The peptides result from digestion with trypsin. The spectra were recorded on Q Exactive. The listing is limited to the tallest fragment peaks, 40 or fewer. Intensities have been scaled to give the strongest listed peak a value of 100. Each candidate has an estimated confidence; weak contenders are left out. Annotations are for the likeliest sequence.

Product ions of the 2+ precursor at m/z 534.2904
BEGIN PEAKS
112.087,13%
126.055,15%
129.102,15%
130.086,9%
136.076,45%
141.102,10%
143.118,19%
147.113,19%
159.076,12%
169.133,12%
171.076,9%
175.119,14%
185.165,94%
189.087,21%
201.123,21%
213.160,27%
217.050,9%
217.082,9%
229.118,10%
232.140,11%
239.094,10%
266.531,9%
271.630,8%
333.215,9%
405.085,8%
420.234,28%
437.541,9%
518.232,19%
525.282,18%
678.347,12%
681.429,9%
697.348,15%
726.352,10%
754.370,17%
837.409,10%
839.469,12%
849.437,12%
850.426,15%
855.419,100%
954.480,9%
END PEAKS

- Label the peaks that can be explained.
  147.113: y1; 333.215: y3; 697.348: y7; 754.370: y8; 855.419: y9; 954.480: y10; 213.160: b2; 129.102: y1-H2O; 130.086: y1-NH3; 837.409: y9-H2O; 185.165: a2; 525.282: precursor-H2O 2+; 159.076: internal TG; 201.123: internal VT; 136.076: imm Y

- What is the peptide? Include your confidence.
  * LVTGYGGSSVK (near certain, 99%)

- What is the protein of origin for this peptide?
  TEP1-F (Bma-tep-1, A0A4E9FF11), residues 339 to 349 (other genes whose proteins hold it: 1).